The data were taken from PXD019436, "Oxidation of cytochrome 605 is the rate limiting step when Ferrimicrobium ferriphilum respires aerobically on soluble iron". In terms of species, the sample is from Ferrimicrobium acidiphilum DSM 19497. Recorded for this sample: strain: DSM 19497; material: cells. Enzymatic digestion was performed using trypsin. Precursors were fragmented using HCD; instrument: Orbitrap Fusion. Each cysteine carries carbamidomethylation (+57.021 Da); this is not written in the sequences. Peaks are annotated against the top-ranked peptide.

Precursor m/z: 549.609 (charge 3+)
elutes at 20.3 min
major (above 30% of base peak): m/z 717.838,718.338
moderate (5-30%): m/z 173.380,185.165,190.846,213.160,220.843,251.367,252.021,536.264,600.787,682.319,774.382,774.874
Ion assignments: 536.264 y10^2; 600.787 y11^2; 682.319 y12^2; 717.838 y13^2; 774.382 y14^2; 213.160 b2; 185.165 a2; 718.338 y13^2+i
Best match: VIAYEGREPGSPESR 0.90
Mods: none | Calculated monoisotopic mass: 1645.8060 Da | Matched intensity: 87% | Neutral mass: 1645.805 Da